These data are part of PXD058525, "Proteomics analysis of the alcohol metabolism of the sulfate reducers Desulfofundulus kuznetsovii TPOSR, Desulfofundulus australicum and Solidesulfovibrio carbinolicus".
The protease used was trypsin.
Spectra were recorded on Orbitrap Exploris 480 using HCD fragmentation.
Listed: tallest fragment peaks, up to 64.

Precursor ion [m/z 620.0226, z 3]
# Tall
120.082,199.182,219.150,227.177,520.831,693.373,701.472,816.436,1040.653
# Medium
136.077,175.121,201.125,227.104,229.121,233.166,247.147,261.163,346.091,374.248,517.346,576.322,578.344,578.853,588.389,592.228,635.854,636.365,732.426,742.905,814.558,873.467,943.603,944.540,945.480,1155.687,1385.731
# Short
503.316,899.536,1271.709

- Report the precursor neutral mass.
  1857.046 Da, the result of (m/z minus 1.00728) times 3.

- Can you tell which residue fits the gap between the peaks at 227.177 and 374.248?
  The spacing comes out at 147.071. That corresponds to phenylalanine (F), residue mass 147.068.

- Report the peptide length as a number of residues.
  16 residues long.

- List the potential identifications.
  ILFVDDDPEILATLKR
Reliability: very strong
Close rivals: none

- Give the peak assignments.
  199.182 a2, 227.177 b2, 120.082 imm. F, 1040.653 y9, 816.436 y14²⁺, 219.150 int(FV-CO), 520.831 y9²⁺, 701.472 y6, 693.373 y12²⁺, 588.389 y5, 742.905 y13²⁺, 247.147 int(FV), 814.558 y7, 1385.731 y12, 374.248 b3, 517.346 y4, 175.121 y1, 233.166 int(LF-CO), 578.344 y10²⁺, 635.854 y11²⁺, 261.163 int(LF), 943.603 y8, 1155.687 y10, 227.104 int(PE), 346.091 int(DDD)

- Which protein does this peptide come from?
  Histidine kinase (C3Y92_18390, A0A4P6HUE2, Solidesulfovibrio carbinolicus), residues 7 to 22.

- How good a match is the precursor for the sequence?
  The calculated m/z equals 620.0155; accordingly, the error equals +11.4 ppm.

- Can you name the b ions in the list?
  b2 and b3.

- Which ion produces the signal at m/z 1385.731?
  Peak m/z 1385.731 -> y12: the last 12 residues (DDDPEILATLKR), charge 1+.